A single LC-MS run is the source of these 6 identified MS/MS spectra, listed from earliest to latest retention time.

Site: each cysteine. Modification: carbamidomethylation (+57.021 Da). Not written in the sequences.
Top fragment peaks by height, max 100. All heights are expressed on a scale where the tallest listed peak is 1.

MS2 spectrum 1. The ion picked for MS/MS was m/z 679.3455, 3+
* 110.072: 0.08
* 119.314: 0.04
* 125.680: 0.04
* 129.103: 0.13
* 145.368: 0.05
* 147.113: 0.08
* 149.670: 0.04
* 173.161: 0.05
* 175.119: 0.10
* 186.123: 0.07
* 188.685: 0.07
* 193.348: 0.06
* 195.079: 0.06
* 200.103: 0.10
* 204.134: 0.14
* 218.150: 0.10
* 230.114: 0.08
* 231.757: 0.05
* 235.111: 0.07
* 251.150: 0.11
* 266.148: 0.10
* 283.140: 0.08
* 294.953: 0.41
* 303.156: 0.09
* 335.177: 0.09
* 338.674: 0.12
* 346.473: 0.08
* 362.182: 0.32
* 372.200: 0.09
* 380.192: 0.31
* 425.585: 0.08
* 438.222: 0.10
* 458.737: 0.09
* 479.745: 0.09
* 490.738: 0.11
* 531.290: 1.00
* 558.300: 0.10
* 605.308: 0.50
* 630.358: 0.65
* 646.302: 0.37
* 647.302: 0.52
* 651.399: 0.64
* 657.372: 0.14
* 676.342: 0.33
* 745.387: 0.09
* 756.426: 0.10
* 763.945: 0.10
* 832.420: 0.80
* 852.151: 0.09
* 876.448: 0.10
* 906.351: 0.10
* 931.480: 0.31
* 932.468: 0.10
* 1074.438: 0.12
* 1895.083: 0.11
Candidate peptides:
1) HLEPQAQATQVSDVPATSR isolated at M+1 [strong]
Annotated peaks: 175.119 -> y1 | 531.290 -> y5 | 266.148 -> y5 2+ | 630.358 -> y6 | 745.387 -> y7 | 832.420 -> y8 | 931.480 -> y9 | 251.150 -> b2 | 380.192 -> b3 | 605.308 -> b5 | 303.156 -> b5 2+ | 676.342 -> b6 | 338.674 -> b6 2+ | 438.222 -> b8 2+ | 362.182 -> b3-H2O | 479.745 -> b9-H2O 2+ | 200.103 -> int(QA) | 230.114 -> int(TQ) | 110.072 -> Imm-H

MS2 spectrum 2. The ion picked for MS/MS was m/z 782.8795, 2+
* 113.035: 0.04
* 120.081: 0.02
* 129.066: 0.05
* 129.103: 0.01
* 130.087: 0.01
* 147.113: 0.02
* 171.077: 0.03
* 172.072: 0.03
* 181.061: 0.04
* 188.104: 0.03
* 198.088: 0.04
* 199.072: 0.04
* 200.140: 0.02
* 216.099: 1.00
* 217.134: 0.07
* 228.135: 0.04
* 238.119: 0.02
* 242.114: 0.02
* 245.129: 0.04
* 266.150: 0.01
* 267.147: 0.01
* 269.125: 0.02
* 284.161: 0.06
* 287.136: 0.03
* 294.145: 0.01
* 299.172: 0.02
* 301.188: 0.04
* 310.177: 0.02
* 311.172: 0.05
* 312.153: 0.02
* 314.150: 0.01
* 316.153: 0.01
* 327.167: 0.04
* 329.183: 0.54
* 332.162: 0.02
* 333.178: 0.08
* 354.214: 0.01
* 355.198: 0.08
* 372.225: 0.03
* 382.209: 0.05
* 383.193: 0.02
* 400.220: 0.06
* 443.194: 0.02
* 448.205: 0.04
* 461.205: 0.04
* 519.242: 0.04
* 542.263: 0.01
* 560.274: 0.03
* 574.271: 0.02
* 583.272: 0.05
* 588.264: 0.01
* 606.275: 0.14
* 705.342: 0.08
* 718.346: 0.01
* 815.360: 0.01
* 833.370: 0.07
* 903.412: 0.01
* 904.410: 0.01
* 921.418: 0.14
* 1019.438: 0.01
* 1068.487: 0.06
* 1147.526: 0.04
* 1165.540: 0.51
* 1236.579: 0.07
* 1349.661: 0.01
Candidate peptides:
1) TNLAPFSEVSADGEK [very strong]
Annotated peaks: 147.113 -> y1 | 333.178 -> y3 | 448.205 -> y4 | 519.242 -> y5 | 606.275 -> y6 | 705.342 -> y7 | 921.418 -> y9 | 1068.487 -> y10 | 1165.540 -> y11 | 583.272 -> y11 2+ | 1236.579 -> y12 | 1349.661 -> y13 | 216.099 -> b2 | 329.183 -> b3 | 400.220 -> b4 | 129.103 -> y1-H2O | 130.087 -> y1-NH3 | 316.153 -> y3-NH3 | 588.264 -> y6-H2O | 903.412 -> y9-H2O | 1147.526 -> y11-H2O | 574.271 -> y11-H2O 2+ | 198.088 -> b2-H2O | 199.072 -> b2-NH3 | 311.172 -> b3-H2O | 312.153 -> b3-NH3 | 382.209 -> b4-H2O | 383.193 -> b4-NH3 | 188.104 -> a2 | 301.188 -> a3 | 372.225 -> a4 | 200.140 -> int(NL-CO) | 217.134 -> int(PF-CO) | 228.135 -> int(NL) | 245.129 -> int(PF) | 299.172 -> int(NLA) | 314.150 -> int(PFS-H2O) | 332.162 -> int(PFS) | 461.205 -> int(PFSE) | 560.274 -> int(PFSEV) | 120.081 -> Imm-F

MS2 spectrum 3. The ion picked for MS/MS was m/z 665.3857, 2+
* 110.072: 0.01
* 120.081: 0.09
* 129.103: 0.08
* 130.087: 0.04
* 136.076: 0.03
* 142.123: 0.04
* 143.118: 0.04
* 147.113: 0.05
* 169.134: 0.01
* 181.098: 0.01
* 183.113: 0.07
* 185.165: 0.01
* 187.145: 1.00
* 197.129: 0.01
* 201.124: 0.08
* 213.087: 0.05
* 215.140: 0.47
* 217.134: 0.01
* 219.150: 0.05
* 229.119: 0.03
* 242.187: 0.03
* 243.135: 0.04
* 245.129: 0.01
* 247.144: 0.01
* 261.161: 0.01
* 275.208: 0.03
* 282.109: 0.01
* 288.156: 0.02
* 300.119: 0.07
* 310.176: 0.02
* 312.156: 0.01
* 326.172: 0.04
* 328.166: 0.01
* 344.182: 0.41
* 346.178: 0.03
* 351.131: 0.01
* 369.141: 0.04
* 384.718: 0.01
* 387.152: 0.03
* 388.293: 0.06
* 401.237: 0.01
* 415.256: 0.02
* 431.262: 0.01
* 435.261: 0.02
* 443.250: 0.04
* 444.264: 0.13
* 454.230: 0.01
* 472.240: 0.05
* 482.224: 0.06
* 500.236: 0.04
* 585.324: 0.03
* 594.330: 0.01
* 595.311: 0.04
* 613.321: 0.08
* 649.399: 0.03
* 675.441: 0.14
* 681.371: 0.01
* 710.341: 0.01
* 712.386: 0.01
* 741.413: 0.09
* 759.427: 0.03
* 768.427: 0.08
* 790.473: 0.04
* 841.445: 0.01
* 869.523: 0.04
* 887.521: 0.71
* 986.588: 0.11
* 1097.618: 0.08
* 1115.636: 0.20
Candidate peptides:
1) TIEVPDSSILKK [very strong]
Annotated peaks: 147.113 -> y1 | 275.208 -> y2 | 388.293 -> y3 | 675.441 -> y6 | 790.473 -> y7 | 887.521 -> y8 | 444.264 -> y8 2+ | 986.588 -> y9 | 1115.636 -> y10 | 215.140 -> b2 | 344.182 -> b3 | 443.250 -> b4 | 129.103 -> y1-H2O | 130.087 -> y1-NH3 | 435.261 -> y8-H2O 2+ | 1097.618 -> y10-H2O | 197.129 -> b2-H2O | 326.172 -> b3-H2O | 187.145 -> a2 | 415.256 -> a4 | 183.113 -> int(SI-H2O) | 201.124 -> int(SI) | 213.087 -> int(PD) | 229.119 -> int(EV) | 242.187 -> int(LK) | 243.135 -> int(IE) | 282.109 -> int(PDS-H2O) | 288.156 -> int(SSI) | 300.119 -> int(PDS) | 312.156 -> int(VPD) | 387.152 -> int(PDSS) | 401.237 -> int(SSIL) | 500.236 -> int(PDSSI) | 613.321 -> int(PDSSIL)

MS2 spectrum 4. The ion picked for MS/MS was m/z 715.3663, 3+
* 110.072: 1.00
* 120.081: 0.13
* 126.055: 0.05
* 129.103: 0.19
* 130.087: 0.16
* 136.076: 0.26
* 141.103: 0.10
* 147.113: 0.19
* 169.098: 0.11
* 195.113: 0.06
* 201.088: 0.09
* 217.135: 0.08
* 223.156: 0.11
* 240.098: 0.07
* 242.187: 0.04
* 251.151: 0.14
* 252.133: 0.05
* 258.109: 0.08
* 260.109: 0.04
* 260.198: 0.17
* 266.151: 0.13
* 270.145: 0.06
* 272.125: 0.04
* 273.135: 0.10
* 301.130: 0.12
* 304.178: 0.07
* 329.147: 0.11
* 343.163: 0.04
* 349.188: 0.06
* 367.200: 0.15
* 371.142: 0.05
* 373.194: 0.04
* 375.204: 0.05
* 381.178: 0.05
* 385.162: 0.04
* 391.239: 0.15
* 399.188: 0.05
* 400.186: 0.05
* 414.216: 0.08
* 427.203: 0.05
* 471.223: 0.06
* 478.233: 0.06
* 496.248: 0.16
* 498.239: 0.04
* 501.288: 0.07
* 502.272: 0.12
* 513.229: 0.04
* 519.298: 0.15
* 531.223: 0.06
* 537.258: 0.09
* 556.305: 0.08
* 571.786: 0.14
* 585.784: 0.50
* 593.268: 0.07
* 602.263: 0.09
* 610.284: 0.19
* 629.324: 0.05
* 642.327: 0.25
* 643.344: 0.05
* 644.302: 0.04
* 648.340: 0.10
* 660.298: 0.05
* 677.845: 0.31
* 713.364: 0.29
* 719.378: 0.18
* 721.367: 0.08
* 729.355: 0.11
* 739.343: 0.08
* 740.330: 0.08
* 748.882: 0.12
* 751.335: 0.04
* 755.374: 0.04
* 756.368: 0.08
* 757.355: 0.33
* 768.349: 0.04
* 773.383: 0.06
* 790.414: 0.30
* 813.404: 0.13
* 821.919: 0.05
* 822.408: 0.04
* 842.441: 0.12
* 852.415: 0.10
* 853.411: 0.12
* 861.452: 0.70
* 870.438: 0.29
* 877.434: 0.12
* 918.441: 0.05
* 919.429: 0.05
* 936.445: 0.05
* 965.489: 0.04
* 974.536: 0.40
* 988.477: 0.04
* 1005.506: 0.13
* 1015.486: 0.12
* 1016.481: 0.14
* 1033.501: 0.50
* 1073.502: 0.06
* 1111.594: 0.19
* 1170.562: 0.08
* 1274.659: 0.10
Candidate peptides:
1) PPATENFLYHLAAAEQMLK [very strong]
Annotated peaks: 147.113 -> y1 | 260.198 -> y2 | 391.239 -> y3 | 519.298 -> y4 | 648.340 -> y5 | 719.378 -> y6 | 790.414 -> y7 | 861.452 -> y8 | 974.536 -> y9 | 1111.594 -> y10 | 556.305 -> y10 2+ | 1274.659 -> y11 | 195.113 -> b2 | 266.151 -> b3 | 367.200 -> b4 | 610.284 -> b6 | 757.355 -> b7 | 870.438 -> b8 | 1033.501 -> b9 | 1170.562 -> b10 | 585.784 -> b10 2+ | 642.327 -> b11 2+ | 677.845 -> b12 2+ | 713.364 -> b13 2+ | 748.882 -> b14 2+ | 813.404 -> b15 2+ | 877.434 -> b16 2+ | 129.103 -> y1-H2O | 130.087 -> y1-NH3 | 242.187 -> y2-H2O | 501.288 -> y4-H2O | 502.272 -> y4-NH3 | 773.383 -> y7-NH3 | 629.324 -> y11-NH3 2+ | 349.188 -> b4-H2O | 478.233 -> b5-H2O | 739.343 -> b7-H2O | 740.330 -> b7-NH3 | 853.411 -> b8-NH3 | 1015.486 -> b9-H2O | 1016.481 -> b9-NH3 | 729.355 -> a7 | 842.441 -> a8 | 1005.506 -> a9 | 141.103 -> int(PA-CO) | 169.098 -> int(PA) | 201.088 -> int(AE) | 223.156 -> int(HL-CO) | 240.098 -> int(EQ-H2O) | 251.151 -> int(HL) | 252.133 -> int(PAT-H2O) | 258.109 -> int(EQ) | 260.109 -> int(QM) | 270.145 -> int(PAT) | 272.125 -> int(AAE) | 273.135 -> int(YH-CO) | 301.130 -> int(YH) | 329.147 -> int(AEQ) | 343.163 -> int(AAAE) | 373.194 -> int(QML) | 375.204 -> int(NFL) | 399.188 -> int(PATE) | 400.186 -> int(AAEQ) | 414.216 -> int(LYH) | 513.229 -> int(PATEN) | 660.298 -> int(PATENF) | 110.072 -> Imm-H | 120.081 -> Imm-F | 136.076 -> Imm-Y

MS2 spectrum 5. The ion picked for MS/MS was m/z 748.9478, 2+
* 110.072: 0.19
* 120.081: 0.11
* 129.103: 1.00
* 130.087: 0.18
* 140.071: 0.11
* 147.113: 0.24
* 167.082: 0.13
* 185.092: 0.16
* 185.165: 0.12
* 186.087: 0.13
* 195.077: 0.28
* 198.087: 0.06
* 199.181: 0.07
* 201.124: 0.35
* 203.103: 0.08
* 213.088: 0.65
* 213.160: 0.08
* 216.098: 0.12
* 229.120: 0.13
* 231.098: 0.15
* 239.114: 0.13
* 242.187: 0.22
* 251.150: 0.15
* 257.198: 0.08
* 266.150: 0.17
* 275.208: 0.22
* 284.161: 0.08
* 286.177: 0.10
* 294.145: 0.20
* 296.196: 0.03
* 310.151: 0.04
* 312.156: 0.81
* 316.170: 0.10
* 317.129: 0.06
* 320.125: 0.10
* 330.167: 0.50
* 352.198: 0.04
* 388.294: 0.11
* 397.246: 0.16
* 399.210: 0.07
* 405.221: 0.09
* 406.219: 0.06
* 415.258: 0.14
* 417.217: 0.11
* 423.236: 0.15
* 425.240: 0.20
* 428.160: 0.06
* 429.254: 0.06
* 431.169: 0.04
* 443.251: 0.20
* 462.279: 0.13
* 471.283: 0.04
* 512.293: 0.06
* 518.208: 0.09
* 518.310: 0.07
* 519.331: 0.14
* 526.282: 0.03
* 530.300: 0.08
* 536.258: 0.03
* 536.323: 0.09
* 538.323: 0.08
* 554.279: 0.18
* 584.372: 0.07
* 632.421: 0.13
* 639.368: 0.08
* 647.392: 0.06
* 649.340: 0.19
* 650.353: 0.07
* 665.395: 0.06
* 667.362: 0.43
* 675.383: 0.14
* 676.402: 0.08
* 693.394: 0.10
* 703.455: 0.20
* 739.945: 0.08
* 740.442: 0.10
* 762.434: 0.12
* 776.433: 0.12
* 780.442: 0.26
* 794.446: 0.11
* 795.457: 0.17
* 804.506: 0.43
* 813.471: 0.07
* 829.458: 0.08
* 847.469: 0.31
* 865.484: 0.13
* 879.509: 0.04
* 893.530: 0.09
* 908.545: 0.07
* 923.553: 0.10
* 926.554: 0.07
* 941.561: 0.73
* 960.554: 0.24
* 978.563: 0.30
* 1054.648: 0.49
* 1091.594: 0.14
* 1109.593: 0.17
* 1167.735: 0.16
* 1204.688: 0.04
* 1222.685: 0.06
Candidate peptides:
1) ETVILHTALMLKK [very strong]
Annotated peaks: 147.113 -> y1 | 275.208 -> y2 | 388.294 -> y3 | 519.331 -> y4 | 632.421 -> y5 | 703.455 -> y6 | 804.506 -> y7 | 941.561 -> y8 | 471.283 -> y8 2+ | 1054.648 -> y9 | 1167.735 -> y10 | 584.372 -> y10 2+ | 231.098 -> b2 | 330.167 -> b3 | 443.251 -> b4 | 693.394 -> b6 | 794.446 -> b7 | 865.484 -> b8 | 978.563 -> b9 | 1109.593 -> b10 | 1222.685 -> b11 | 129.103 -> y1-H2O | 130.087 -> y1-NH3 | 257.198 -> y2-H2O | 923.553 -> y8-H2O | 462.279 -> y8-H2O 2+ | 213.088 -> b2-H2O | 312.156 -> b3-H2O | 425.240 -> b4-H2O | 538.323 -> b5-H2O | 675.383 -> b6-H2O | 776.433 -> b7-H2O | 847.469 -> b8-H2O | 960.554 -> b9-H2O | 1091.594 -> b10-H2O | 1204.688 -> b11-H2O | 203.103 -> a2 | 415.258 -> a4 | 665.395 -> a6 | 739.945 -> p-H2O 2+ | 740.442 -> p-NH3 2+ | 185.165 -> int(VI-CO) | 201.124 -> int(TV) | 213.160 -> int(VI) | 239.114 -> int(HT) | 242.187 -> int(LK) | 251.150 -> int(LH) | 286.177 -> int(TAL) | 310.151 -> int(HTA) | 316.170 -> int(ALM) | 352.198 -> int(LHT) | 417.217 -> int(TALM) | 423.236 -> int(LHTA) | 429.254 -> int(ALML) | 110.072 -> Imm-H

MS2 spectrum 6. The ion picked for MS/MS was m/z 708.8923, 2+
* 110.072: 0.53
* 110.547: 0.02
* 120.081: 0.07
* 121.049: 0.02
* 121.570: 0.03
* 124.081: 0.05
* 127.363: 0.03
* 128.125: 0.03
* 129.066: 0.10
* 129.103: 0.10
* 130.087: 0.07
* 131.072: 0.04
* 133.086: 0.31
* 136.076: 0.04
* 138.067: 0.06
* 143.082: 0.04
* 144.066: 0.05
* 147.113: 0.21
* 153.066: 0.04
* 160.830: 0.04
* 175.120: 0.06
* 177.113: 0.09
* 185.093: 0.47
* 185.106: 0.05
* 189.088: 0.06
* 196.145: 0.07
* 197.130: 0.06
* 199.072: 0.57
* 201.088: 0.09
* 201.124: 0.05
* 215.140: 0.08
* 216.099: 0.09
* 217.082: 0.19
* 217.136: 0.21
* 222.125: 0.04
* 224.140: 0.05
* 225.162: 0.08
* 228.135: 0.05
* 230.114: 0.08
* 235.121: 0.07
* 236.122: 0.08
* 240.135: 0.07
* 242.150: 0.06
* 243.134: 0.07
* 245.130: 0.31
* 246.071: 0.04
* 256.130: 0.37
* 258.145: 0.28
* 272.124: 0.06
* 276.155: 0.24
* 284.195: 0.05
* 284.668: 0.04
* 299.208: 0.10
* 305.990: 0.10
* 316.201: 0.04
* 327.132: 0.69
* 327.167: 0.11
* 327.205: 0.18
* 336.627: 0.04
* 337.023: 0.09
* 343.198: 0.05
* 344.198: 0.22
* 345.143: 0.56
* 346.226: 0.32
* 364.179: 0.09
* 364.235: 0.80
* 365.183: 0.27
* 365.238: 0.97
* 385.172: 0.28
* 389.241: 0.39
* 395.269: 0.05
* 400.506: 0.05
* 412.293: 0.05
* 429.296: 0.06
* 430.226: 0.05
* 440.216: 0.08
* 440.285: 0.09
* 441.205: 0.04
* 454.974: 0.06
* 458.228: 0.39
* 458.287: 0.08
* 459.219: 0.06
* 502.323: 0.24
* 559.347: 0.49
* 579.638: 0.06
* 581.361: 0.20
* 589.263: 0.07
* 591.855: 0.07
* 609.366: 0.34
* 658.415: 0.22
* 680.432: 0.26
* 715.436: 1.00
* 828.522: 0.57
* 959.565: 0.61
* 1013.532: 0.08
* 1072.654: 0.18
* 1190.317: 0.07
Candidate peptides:
1) DTQLMLGVGLIEK [very strong]
Annotated peaks: 147.113 -> y1 | 276.155 -> y2 | 389.241 -> y3 | 502.323 -> y4 | 559.347 -> y5 | 658.415 -> y6 | 715.436 -> y7 | 828.522 -> y8 | 959.565 -> y9 | 1072.654 -> y10 | 217.082 -> b2 | 345.143 -> b3 | 458.228 -> b4 | 589.263 -> b5 | 129.103 -> y1-H2O | 130.087 -> y1-NH3 | 258.145 -> y2-H2O | 591.855 -> y11-H2O 2+ | 199.072 -> b2-H2O | 327.132 -> b3-H2O | 440.216 -> b4-H2O | 441.205 -> b4-NH3 | 189.088 -> a2 | 215.140 -> int(IE-CO) | 230.114 -> int(TQ) | 242.150 -> int(QL) | 243.134 -> int(IE) | 284.195 -> int(GLI) | 327.205 -> int(LGVG) | 343.198 -> int(TQL)

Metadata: Sample organism: Homo sapiens. Fragmentation mode: HCD.